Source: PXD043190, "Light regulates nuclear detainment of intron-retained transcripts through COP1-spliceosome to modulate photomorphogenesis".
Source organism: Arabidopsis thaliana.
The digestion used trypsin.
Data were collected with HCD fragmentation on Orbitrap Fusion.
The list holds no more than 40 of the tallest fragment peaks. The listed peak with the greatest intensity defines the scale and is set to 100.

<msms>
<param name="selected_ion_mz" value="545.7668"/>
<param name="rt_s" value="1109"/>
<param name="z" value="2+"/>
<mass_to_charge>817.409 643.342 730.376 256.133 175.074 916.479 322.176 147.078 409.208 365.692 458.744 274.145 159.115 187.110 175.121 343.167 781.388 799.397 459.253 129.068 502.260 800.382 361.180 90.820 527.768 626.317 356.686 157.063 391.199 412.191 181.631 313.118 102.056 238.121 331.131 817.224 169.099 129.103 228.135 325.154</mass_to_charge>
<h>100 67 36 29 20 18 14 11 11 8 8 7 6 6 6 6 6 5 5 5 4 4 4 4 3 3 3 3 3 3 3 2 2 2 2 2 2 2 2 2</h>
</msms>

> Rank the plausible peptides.
SSVSSPSHFR - 0.99

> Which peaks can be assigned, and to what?
175.121 -> y1 +R, 459.253 -> y3 +HF, 643.342 -> y5 +PS, 322.176 -> y5^2, 730.376 -> y6 +S, 365.692 -> y6^2, 817.409 -> y7 +S, 409.208 -> y7^2, 916.479 -> y8 +V, 458.744 -> y8^2, 502.260 -> y9^2 +S, 175.074 -> b2 +SS, 274.145 -> b3 +V, 361.180 -> b4 +S, 626.317 -> y5-17, 356.686 -> y6-18^2, 799.397 -> y7-18, 800.382 -> y7-17, 157.063 -> b2-18, 256.133 -> b3-18, 343.167 -> b4-18, 147.078 -> a2, 159.115 -> internal SV-28, 169.099 -> internal SV-18, 187.110 -> internal SV